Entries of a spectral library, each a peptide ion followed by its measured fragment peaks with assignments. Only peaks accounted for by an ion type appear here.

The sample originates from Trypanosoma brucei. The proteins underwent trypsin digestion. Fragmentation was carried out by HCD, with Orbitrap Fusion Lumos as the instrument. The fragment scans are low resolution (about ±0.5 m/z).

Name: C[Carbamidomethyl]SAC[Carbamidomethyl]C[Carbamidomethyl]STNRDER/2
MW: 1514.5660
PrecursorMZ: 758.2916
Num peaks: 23
133.04 48 a1+
175.10 230 y1+
220.07 45 a2+
248.12 57 b2+
301.11 74 b3-H2O+
304.20 999 y2+
319.11 74 b3+
419.27 60 y3+
575.30 49 y4+
599.28 56 y9++
634.75 44 y10++
639.06 85 b5+
689.49 48 y5+
749.66 408 p-H2O++
860.46 60 y7-NH3+
877.36 62 y7+
1020.47 77 y8-NH3+
1180.49 82 y9-NH3+
1195.46 49 b10-NH3+
1212.51 933 b10+
1213.48 422 b10+ 13C
1341.57 67 b11+
1342.55 44 b11+ 13C
Confidence in the match: high

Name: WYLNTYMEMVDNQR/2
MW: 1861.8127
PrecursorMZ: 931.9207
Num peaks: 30
175.15 233 y1+
322.14 999 a2+
350.16 570 b2+
351.17 97 b2+ 13C
400.23 92 y3-NH3+
417.22 594 y3+
418.19 150 y3+ 13C
463.22 99 b3+
532.29 281 y4+
533.25 84 y4+ 13C
560.30 84 b4-NH3+
631.42 205 y5+
762.42 317 y6+
763.41 141 y6+ 13C
891.52 431 y7+
892.54 172 y7+ 13C
1022.52 568 y8+
1023.51 317 y8+ 13C
1185.57 466 y9+
1186.57 307 y9+ 13C
1286.66 370 y10+
1287.64 237 y10+ 13C
1383.68 164 y11-NH3+
1384.66 106 y11-NH3+ 13C
1400.70 490 y11+
1401.71 384 y11+ 13C
1496.76 122 y12-NH3+
1497.72 101 y12-NH3+ 13C
1513.77 436 y12+
1514.81 387 y12+ 13C
Confidence in the match: high

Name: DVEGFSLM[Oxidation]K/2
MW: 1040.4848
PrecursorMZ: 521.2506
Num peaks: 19
120.13 82 immonium F
129.14 66 y1-H2O+
130.11 73 y1-NH3+
147.11 46 y1+
187.14 999 a2+
197.12 37 b2-H2O+
215.16 204 b2+
294.15 124 y2+
407.30 68 y3+
476.31 58 y4-H2O+
494.30 97 y4+
495.26 31 y4+ 13C
635.36 64 b6+
641.35 36 y5+
698.44 131 y6+
699.44 47 y6+ 13C
809.43 62 y7-H2O+
827.43 140 y7+
828.43 67 y7+ 13C
Confidence in the match: high